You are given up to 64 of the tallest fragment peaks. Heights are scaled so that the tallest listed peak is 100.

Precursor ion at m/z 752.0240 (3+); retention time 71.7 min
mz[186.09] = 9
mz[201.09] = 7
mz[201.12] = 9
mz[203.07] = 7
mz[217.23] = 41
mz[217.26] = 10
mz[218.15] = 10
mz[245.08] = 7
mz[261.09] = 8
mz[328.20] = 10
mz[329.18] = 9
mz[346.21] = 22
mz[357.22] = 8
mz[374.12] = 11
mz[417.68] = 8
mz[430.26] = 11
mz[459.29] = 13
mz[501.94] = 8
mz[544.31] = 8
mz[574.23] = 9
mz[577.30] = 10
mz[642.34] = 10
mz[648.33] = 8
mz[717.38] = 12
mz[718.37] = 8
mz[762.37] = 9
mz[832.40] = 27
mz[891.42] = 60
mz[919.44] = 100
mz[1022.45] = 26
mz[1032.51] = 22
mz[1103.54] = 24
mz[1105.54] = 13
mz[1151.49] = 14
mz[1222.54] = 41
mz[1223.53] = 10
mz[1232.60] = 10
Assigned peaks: 186.09 -> internal AN | 201.09 -> internal EA | 201.12 -> y2-NH3 | 203.07 -> internal SD | 218.15 -> y2 | 245.08 -> internal DE | 261.09 -> internal EM | 328.20 -> y3-H2O | 329.18 -> y3-NH3 | 346.21 -> y3 | 357.22 -> b3 | 374.12 -> internal DEE | 459.29 -> y4 | 577.30 -> b5 | 648.33 -> b6 | 717.38 -> y6 | 762.37 -> b7 | 832.40 -> y7 | 891.42 -> b8 | 919.44 -> y8 | 1022.45 -> b9 | 1032.51 -> y9 | 1103.54 -> y10 | 1151.49 -> b10 | 1222.54 -> b11 | 1232.60 -> y11
Suggested sequence: KVEGYANEMEALSDEELQAK
Posterior probability: 99%
Competing matches: n/a
Modifications: none | Calculated mass: 2253.0471 Da | Error: +1.4 ppm | Explained intensity: 78% | Backbone bonds with an ion: 14 of 19 | Source protein: Protein translocase subunit SecA (secA, Q8DSF0) | Protein's organism: Streptococcus mutans | Precursor neutral mass: 2253.050 Da

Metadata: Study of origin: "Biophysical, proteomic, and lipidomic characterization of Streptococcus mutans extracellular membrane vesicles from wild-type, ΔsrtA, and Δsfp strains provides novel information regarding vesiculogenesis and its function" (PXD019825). The sample was obtained from Streptococcus mutans serotype C. Conditions of this sample: material: cytoplasmic membrane; medium: Terleckyj defined medium; genotype: sfp deletion. The enzyme used for digestion was trypsin. Which instrument? Q Exactive HF.